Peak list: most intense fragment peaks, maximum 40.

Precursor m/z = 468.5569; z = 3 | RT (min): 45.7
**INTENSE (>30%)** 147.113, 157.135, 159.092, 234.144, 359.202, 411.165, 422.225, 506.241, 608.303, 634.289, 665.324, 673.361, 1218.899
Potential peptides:
  DGHTLQSGWTSSK - firm, 99%
Precursor mass error: +0.8 ppm; Share of listed intensity explained: 77%; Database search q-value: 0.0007; From protein: Fc receptor-like S, scavenger receptor (Fcrl2, Q91YK7); Neutral mass: 1402.649 Da; Order not shown by the fragments: D1-T4, L5-S7, T10-S11
Ions assigned:
422.23: y4
147.11: y1
506.24: b5-18
159.09: immonium W
234.14: y2
608.30: y5
665.32: y6
634.29: b6-18
411.17: b4

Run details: This sample is of Mus musculus origin. The peptides result from digestion with trypsin. Run on Orbitrap Exploris 480, fragmented with HCD.